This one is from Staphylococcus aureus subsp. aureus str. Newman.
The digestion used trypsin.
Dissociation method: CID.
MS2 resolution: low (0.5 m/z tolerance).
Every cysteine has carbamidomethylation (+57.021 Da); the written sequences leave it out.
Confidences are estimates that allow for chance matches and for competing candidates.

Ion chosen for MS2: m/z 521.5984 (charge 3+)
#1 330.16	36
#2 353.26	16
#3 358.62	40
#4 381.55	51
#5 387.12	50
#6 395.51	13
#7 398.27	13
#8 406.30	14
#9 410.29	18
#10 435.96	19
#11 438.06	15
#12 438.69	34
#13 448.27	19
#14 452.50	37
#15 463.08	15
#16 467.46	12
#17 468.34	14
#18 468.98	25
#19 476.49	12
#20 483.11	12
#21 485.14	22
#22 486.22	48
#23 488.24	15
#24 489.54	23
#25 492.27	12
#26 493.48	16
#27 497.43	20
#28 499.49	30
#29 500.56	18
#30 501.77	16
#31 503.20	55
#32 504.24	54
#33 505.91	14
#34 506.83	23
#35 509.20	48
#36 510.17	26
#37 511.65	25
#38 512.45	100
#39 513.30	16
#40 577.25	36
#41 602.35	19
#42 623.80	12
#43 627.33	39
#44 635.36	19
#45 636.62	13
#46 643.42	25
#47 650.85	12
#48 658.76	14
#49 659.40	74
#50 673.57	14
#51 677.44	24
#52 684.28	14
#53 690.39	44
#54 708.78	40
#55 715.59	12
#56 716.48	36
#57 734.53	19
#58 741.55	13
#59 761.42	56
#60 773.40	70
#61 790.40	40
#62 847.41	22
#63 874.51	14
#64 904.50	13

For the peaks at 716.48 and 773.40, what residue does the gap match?
The gap equals 56.92 and corresponds to glycine (G), which has a residue mass of 57.02.

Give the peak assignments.
y6^2+ = 330.16, y7^2+ = 358.62, y8^2+ = 387.12, y4 = 448.27, y9^2+ = 468.98, b12^2+ = 623.80, b6 = 627.33, y6 = 659.40, b14^2+ = 708.78, y7 = 716.48, y8 = 773.40, b7 = 790.40, b8 = 847.41, b9 = 904.50

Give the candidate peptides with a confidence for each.
- IAHAYAYGGPNMAVK, 99%

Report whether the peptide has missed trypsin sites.
Zero missed sites.